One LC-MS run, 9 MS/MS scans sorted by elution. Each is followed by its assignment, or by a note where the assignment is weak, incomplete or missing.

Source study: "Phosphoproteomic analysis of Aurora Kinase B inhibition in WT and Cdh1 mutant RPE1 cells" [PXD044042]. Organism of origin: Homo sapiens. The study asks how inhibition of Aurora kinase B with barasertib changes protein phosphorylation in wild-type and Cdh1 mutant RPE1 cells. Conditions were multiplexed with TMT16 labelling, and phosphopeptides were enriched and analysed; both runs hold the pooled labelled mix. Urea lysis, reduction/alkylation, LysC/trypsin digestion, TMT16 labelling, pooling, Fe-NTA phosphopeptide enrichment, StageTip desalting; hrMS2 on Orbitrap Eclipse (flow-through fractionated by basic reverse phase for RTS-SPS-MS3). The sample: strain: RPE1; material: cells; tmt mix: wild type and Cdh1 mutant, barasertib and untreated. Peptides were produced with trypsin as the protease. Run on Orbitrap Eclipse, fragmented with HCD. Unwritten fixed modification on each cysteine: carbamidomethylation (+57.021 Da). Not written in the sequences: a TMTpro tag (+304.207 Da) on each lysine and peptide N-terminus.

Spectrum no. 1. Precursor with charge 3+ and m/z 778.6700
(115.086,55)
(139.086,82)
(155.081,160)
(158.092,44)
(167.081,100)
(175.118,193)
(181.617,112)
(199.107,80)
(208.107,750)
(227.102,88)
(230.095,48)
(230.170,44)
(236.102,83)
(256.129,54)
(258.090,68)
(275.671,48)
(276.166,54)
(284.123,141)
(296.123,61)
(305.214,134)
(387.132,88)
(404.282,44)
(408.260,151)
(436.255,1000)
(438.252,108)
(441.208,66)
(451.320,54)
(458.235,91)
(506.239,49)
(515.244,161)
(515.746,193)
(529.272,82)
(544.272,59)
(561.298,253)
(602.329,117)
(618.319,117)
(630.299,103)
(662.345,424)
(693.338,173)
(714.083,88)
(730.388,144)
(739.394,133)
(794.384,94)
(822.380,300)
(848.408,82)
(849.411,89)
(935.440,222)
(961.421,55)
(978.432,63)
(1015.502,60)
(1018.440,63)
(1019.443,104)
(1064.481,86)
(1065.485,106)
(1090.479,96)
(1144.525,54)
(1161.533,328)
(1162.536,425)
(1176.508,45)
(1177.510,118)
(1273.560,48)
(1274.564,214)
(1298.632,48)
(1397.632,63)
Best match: MPCESS[Phospho]PPESADTPTSTR [0.75]; else MPCES[Phospho]SPPESADTPTSTR [0.25]
The doubt is over which residue is modified.
Taxon: Homo sapiens
Precursor neutral mass: 2332.988 Da
Peak labels for the leading candidate: y1 = 175.118, y2 = 276.166, y5 = 561.298, y6 = 662.345, y8 = 848.408, y9 = 935.440, y10 = 1064.481, y11 = 1161.533, b1 = 436.255, b3 = 693.338, b4 = 822.380, y1-NH3 = 158.092, y5-NH3 = 544.272, b6-H3PO4 = 978.432, a1 = 408.260, a4 = 794.384, int. PCE = 387.132, intact tag = 305.214, y8 isotope = 849.411, y10 isotope = 1065.485, y11 isotope = 1162.536

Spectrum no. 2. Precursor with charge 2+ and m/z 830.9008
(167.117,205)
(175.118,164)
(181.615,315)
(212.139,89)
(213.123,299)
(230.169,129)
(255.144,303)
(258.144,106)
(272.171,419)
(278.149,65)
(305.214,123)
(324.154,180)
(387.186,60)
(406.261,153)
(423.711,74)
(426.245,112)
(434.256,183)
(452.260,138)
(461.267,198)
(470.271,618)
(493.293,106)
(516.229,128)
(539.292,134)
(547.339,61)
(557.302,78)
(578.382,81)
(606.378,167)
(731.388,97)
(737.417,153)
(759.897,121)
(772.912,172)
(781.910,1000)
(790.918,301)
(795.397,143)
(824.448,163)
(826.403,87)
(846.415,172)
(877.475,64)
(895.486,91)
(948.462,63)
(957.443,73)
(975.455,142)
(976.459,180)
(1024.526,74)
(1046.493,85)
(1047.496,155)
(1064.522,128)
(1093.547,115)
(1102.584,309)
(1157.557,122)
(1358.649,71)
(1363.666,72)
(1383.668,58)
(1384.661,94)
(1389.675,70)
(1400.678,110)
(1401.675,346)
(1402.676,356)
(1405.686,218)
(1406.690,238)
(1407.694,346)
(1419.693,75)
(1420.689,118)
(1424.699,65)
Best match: TSLMSAES[Phospho]PTPR [0.95]
Calculated mass: 1659.7864 Da
Precursor error: +0.4 ppm
Taxon: Homo sapiens
Precursor neutral mass: 1659.787 Da
Peak labels: y1 = 175.118, y2 = 272.171, y4 = 470.271, b1 = 406.261, b2 = 493.293, b3 = 606.378, b4 = 737.417, b5 = 824.448, b6 = 895.486, b7 = 1024.526, y2-NH3 = 255.144, y4-H2O = 452.260, y5-H3PO4 = 539.292, y8-H3PO4 = 826.403, y9-H3PO4 = 957.443, y11-H3PO4 = 1157.557, b6-H2O = 877.475, b8-H3PO4 = 1093.547, a3 = 578.382, prec-H3PO4^2+ = 781.910, intact tag = 305.214

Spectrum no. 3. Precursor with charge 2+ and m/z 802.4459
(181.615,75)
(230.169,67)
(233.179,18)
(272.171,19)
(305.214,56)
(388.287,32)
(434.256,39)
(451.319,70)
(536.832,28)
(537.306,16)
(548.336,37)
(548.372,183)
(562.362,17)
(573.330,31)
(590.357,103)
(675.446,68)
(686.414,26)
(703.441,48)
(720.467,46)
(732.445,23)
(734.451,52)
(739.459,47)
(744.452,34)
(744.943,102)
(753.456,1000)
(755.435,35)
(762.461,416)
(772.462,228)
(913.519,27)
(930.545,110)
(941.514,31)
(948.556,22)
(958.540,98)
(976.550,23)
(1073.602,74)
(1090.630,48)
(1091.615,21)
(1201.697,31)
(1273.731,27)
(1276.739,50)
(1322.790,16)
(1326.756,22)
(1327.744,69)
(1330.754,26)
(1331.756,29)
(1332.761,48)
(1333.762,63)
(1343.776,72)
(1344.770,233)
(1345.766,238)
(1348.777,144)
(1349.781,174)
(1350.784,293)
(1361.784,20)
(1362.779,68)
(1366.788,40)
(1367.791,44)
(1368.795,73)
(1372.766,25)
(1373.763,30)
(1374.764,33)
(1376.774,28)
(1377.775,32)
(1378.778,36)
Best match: ERLS[Phospho]WPK [0.99]
Calculated mass: 1602.8780 Da
Precursor error: -0.5 ppm
Taxon: Homo sapiens
Precursor neutral mass: 1602.877 Da
Peak labels: y1 = 451.319, y2 = 548.372, y3 = 734.451, b1 = 434.256, b2 = 590.357, b3 = 703.441, y6-H3PO4^2+ = 536.832, b2-NH3 = 573.330, b3-NH3 = 686.414, b4-H3PO4 = 772.462, b5-H3PO4 = 958.540, a2 = 562.362, a3 = 675.446, prec-H3PO4^2+ = 753.456, intact tag = 305.214

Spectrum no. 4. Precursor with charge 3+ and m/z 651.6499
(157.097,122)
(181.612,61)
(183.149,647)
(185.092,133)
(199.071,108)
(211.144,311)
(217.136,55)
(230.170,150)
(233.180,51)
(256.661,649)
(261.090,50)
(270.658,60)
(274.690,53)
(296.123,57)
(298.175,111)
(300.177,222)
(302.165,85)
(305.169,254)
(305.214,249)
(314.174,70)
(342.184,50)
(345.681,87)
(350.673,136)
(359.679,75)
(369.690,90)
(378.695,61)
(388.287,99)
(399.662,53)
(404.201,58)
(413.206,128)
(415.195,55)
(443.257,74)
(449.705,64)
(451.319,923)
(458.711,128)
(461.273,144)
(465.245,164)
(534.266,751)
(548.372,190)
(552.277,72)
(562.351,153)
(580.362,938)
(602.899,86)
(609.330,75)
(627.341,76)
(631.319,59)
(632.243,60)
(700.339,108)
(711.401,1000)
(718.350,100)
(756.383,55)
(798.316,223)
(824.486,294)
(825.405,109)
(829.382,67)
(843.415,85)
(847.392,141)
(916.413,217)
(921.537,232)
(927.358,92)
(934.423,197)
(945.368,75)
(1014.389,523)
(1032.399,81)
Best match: CS[Phospho]PSESPLMEK [0.99]
Calculated mass: 1951.9281 Da
Precursor error: -0.1 ppm
Taxon: Homo sapiens
Precursor neutral mass: 1951.928 Da
Peak labels: y1 = 451.319, y2 = 580.362, y3 = 711.401, y4 = 824.486, y5 = 921.537, y5^2+ = 461.273, b1 = 465.245, b2 = 632.243, b5 = 945.368, b6 = 1032.399, y2-H2O = 562.351, b2-H3PO4 = 534.266, b3-H3PO4 = 631.319, b4-H3PO4 = 718.350, b4-H2O = 798.316, b5-H3PO4 = 847.392, b5-H2O = 927.358, b6-H3PO4 = 934.423, b6-H2O = 1014.389, int. PS-CO = 157.097, int. PL-CO = 183.149, int. PS = 185.092, int. PL = 211.144, int. ME = 261.090, int. SPL = 298.175, int. PLM = 342.184, intact tag = 305.214

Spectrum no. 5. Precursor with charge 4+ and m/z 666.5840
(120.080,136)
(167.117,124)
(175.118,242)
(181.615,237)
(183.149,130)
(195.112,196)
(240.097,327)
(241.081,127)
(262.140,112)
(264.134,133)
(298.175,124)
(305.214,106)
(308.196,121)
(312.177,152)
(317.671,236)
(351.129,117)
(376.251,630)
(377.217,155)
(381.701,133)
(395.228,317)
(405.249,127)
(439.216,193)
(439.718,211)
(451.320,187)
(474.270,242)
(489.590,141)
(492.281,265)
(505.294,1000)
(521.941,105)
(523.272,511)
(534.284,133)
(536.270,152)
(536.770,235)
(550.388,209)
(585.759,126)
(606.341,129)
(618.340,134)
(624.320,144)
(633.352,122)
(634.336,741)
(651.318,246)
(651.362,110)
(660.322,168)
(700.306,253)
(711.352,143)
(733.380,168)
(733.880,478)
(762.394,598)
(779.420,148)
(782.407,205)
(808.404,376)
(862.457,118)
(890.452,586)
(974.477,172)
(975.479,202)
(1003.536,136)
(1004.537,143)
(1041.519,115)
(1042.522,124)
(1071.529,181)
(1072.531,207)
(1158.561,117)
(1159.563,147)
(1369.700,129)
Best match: AEEQQLPPPLSPPS[Phospho]PSTPNHR [0.99]
Calculated mass: 2662.3077 Da
Precursor error: -0.3 ppm
Taxon: Homo sapiens
Precursor neutral mass: 2662.307 Da
Peak labels: y1 = 175.118, y2 = 312.177, y4 = 523.272, y4^2+ = 262.140, y5 = 624.320, y6 = 711.352, y7 = 808.404, b1 = 376.251, b2 = 505.294, b3 = 634.336, b4 = 762.394, b5 = 890.452, b6 = 1003.536, y8-H3PO4^2+ = 439.216, y9-H3PO4 = 974.477, y10-H3PO4 = 1071.529, y10-H3PO4^2+ = 536.270, y11-H3PO4 = 1158.561, y14-H3PO4^2+ = 733.380, a3 = 606.341, a5 = 862.457, int. PP-CO = 167.117, int. PP = 195.112, int. PLS = 298.175, int. LPP = 308.196, int. PPLS = 395.228, int. LPPP = 405.249, int. PPPLS = 492.281, intact tag = 305.214, y8-H3PO4^2+ isotope = 439.718, y9-H3PO4 isotope = 975.479, b6 isotope = 1004.537, y10-H3PO4 isotope = 1072.531, y11-H3PO4 isotope = 1159.563

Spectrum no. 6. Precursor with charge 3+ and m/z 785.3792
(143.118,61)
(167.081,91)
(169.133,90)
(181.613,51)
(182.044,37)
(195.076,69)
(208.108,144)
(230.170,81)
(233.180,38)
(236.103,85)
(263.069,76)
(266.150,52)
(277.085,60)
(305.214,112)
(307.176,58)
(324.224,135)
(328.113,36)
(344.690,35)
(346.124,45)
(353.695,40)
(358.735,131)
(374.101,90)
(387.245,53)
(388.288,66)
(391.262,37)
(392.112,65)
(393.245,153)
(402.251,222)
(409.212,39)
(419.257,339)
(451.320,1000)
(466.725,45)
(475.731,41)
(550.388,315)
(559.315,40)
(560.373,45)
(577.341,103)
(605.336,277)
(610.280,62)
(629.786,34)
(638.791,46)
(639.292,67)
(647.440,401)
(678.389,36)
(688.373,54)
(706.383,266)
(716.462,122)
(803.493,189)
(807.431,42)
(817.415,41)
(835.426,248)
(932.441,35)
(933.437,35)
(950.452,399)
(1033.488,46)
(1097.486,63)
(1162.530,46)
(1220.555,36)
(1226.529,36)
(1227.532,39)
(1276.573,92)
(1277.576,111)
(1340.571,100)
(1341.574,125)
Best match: NWTEDM[Oxidation]EGGISS[Phospho]PVK [0.99]
Calculated mass: 2353.1158 Da
Precursor error: -0.0 ppm
Taxon: Homo sapiens
Precursor neutral mass: 2353.116 Da
Peak labels: y1 = 451.320, y2 = 550.388, y3 = 647.440, y3^2+ = 324.224, b1 = 419.257, b2 = 605.336, b3 = 706.383, b4 = 835.426, b5 = 950.452, b6 = 1097.486, b7 = 1226.529, b9 = 1340.571, y4-H3PO4 = 716.462, y4-H3PO4^2+ = 358.735, y5-H3PO4 = 803.493, y5-H3PO4^2+ = 402.251, b3-H2O = 688.373, b4-H2O = 817.415, b5-H2O = 932.441, b6-CH4SO = 1033.488, b7-CH4SO = 1162.530, b9-CH4SO = 1276.573, a1 = 391.262, a2 = 577.341, a3 = 678.389, a4 = 807.431, int. DM[Oxidation] = 263.069, int. M[Oxidation]E = 277.085, int. TED-H2O = 328.113, int. TED = 346.124, int. EDM[Oxidation]-H2O = 374.101, int. EDM[Oxidation] = 392.112, intact tag = 305.214, b5-H2O isotope = 933.437, b7 isotope = 1227.532, b9-CH4SO isotope = 1277.576, b9 isotope = 1341.574

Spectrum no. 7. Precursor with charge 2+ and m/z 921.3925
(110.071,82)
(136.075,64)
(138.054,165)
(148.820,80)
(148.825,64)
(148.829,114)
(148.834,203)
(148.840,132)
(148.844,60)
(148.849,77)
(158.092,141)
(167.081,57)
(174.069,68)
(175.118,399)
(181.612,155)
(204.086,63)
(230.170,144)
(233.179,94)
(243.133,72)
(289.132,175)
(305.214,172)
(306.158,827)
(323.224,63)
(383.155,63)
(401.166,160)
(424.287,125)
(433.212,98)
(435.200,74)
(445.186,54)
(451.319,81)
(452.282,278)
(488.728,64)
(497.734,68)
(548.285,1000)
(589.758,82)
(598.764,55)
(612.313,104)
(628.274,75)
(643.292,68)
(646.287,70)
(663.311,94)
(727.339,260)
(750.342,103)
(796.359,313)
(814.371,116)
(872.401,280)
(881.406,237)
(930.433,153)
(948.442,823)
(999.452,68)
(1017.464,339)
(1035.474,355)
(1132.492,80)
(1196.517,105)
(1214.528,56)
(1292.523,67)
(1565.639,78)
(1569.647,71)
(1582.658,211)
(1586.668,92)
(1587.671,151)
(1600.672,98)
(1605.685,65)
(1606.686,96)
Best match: FCDS[Phospho]PTSDLEMR [0.95]
Calculated mass: 1840.7697 Da
Precursor error: +0.4 ppm
Taxon: Homo sapiens
Precursor neutral mass: 1840.770 Da
Peak labels: y1 = 175.118, y2 = 306.158, y3 = 435.200, y4 = 548.285, y5 = 663.311, y6 = 750.342, y8 = 948.442, b1 = 452.282, b2 = 612.313, b3 = 727.339, y1-NH3 = 158.092, y2-NH3 = 289.132, y5-NH3 = 646.287, y8-H2O = 930.433, y9-H3PO4 = 1017.464, y10-H3PO4 = 1132.492, y11-H3PO4 = 1292.523, b4-H3PO4 = 796.359, b8-H3PO4 = 1196.517, a1 = 424.287, prec-H3PO4^2+ = 872.401, int. LE = 243.133, int. PTSD = 401.166, int. PTSDLE = 643.292, intact tag = 305.214

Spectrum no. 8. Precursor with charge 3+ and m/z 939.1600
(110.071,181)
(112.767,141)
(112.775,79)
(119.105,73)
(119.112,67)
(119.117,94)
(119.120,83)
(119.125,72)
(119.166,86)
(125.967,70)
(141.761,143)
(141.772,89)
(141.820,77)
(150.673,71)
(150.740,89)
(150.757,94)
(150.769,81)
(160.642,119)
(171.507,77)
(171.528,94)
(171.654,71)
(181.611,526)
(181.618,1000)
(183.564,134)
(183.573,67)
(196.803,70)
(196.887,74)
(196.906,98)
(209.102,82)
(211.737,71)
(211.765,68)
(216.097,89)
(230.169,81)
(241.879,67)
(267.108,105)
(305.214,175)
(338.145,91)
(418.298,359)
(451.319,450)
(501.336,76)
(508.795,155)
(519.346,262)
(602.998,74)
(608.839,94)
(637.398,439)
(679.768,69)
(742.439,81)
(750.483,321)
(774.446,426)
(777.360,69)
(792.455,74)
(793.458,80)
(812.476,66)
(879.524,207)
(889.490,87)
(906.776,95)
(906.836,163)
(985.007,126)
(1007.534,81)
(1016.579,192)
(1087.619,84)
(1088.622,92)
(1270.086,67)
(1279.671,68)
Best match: LTWS[Phospho]PGSVTNTSLAHELWK [0.50]; else LTWSPGS[Phospho]VTNTSLAHELWK [0.30]; else LTWSPGSVTNTS[Phospho]LAHELWK [0.05]
The doubt is over which residue is modified.
Taxon: Homo sapiens
Precursor neutral mass: 2814.458 Da
Peak labels for the leading candidate: y1 = 451.319, y2 = 637.398, y3 = 750.483, y4 = 879.524, y5 = 1016.579, y5^2+ = 508.795, y6 = 1087.619, b1 = 418.298, b2 = 519.346, b2-H2O = 501.336, b4-H3PO4 = 774.446, int. AHE = 338.145, Imm-H = 110.071, intact tag = 305.214, y6 isotope = 1088.622

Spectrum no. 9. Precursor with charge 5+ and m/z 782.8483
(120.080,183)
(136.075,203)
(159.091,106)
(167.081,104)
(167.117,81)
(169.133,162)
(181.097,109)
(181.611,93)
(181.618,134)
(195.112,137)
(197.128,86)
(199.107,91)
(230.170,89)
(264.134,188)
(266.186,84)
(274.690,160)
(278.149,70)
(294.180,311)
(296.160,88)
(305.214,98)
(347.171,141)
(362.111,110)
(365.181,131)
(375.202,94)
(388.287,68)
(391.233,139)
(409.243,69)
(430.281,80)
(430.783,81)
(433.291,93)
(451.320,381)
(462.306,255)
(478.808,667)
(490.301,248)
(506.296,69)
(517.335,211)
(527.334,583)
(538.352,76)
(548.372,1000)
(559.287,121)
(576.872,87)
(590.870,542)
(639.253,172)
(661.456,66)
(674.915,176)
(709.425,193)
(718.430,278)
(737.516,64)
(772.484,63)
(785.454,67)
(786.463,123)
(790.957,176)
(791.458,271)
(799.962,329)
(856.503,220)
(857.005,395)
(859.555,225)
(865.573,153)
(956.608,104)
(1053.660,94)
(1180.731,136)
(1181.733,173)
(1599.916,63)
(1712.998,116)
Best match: KQPAFPASYIPPS[Phospho]PPTPPVPVPPPTLPK [0.65]; else KQPAFPASYIPPSPPT[Phospho]PPVPVPPPTLPK [0.30]
The doubt is over which residue is modified.
Taxon: Homo sapiens
Precursor neutral mass: 3909.205 Da
Peak labels for the leading candidate: y1 = 451.320, y2 = 548.372, y2^2+ = 274.690, y3 = 661.456, y5 = 859.555, y5^2+ = 430.281, y6 = 956.608, y6^2+ = 478.808, y7 = 1053.660, y7^2+ = 527.334, y8^2+ = 576.872, b1 = 737.516, b2 = 865.573, b2^2+ = 433.291, b4^2+ = 517.335, b5 = 1180.731, b5^2+ = 590.870, b7^2+ = 674.915, b8^2+ = 718.430, b9^2+ = 799.962, b10^2+ = 856.503, b8-H2O^2+ = 709.425, b9-H2O^2+ = 790.957, int. PP-CO = 167.117, int. PV-CO = 169.133, int. PT-H2O = 181.097, int. PP = 195.112, int. PV = 197.128, int. PT = 199.107, int. PPT-H2O = 278.149, int. PPV = 294.180, int. PPT = 296.160, int. PPS[Phospho] = 362.111, int. PPVP = 391.233, int. PPTL = 409.243, int. PPVPV = 490.301, int. PPPTL = 506.296, Imm-F = 120.080, Imm-Y = 136.075, intact tag = 305.214, y5^2+ isotope = 430.783, b9-H2O^2+ isotope = 791.458, b10^2+ isotope = 857.005, b5 isotope = 1181.733